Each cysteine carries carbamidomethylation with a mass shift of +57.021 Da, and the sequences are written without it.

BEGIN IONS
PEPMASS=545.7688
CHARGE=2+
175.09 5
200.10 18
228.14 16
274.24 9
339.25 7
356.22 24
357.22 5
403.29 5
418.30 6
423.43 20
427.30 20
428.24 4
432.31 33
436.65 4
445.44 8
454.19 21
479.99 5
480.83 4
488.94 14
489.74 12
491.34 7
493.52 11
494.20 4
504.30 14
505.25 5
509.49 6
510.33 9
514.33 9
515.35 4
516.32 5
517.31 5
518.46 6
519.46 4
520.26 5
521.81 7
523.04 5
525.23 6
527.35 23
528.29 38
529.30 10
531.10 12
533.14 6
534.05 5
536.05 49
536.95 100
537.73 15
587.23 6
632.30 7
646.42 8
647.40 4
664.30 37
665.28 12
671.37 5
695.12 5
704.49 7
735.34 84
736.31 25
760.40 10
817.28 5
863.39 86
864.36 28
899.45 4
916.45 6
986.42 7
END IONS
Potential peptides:
  NLQACTEVR, firm
Molecular formula: C43H75N15O16S | Theoretical neutral mass: 1089.5237 Da | Explained intensity: 62% | Cleavages seen: 8 of 8 | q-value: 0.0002 | Residues whose order the peaks leave open: none
Marked peaks: p-H2O(2+) = 536.95, y7 = 863.39, y6 = 735.34, y5 = 664.30, y7(2+) = 432.31, y7 isotope = 864.36, y6 isotope = 736.31, b3 = 356.22, b4 = 427.30, y7-H2O(2+) = 423.43, a2 = 200.10, b2 = 228.14, y4 = 504.30, y8(2+) = 488.94, y5 isotope = 665.28, y2 = 274.24, b3-NH3 = 339.25, b5 = 587.23, b8 = 916.45, y4 isotope = 505.25, b7 = 817.28, y3 = 403.29, y1 = 175.09, b6-NH3 = 671.37, b3 isotope = 357.22, b8-NH3 = 899.45, b4 isotope = 428.24

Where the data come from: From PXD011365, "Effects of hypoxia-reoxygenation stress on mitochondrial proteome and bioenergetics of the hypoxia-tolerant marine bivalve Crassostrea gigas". Species sampled: Magallana gigas. Protease: trypsin. Expect fragment mass errors of up to 0.5 m/z.